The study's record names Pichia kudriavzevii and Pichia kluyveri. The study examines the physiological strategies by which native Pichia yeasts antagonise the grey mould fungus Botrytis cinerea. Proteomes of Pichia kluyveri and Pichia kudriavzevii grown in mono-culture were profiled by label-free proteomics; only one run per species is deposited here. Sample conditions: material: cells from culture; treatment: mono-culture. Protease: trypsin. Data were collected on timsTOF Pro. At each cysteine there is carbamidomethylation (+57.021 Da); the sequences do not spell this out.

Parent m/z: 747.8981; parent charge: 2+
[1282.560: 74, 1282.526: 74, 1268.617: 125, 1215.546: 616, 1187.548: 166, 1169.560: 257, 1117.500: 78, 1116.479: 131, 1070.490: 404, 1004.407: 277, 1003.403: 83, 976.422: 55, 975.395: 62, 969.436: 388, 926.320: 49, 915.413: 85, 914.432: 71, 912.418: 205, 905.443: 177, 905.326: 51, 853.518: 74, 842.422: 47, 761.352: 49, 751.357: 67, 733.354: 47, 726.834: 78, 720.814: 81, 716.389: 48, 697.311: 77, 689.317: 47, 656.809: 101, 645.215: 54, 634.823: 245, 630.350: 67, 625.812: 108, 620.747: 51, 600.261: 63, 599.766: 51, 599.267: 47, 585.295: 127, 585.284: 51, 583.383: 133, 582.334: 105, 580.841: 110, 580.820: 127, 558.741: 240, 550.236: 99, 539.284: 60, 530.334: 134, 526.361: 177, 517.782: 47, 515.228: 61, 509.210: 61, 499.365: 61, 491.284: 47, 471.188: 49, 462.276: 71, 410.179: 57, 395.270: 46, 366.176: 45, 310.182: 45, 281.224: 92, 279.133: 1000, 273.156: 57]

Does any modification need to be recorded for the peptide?
Yes, list oxidation on M9.

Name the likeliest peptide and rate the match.
* ILVVTGPEM[+15.9949]GATYK | 98%

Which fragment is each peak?
* 310.18 = y2
* 539.28 = y5
* 912.42 = y8
* 969.44 = y9
* 1070.49 = y10
* 1169.56 = y11
* 585.28 = y11++
* 1268.62 = y12
* 634.82 = y12++
* 526.36 = b5
* 583.38 = b6
* 905.44 = y9-CH4SO
* 625.81 = y12-H2O++

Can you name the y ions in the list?
y2, y5, y8, y9, y10, y11 and y12.

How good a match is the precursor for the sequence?
Calculation gives m/z 747.8973, hence an error of +1.1 ppm.

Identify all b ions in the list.
b5 and b6.

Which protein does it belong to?
Multifunctional tryptophan biosynthesis protein (BOH78_4376, A0A1V2LHA2, Pichia kudriavzevii), residues 460 to 473; number of other genes with the same peptide: 3.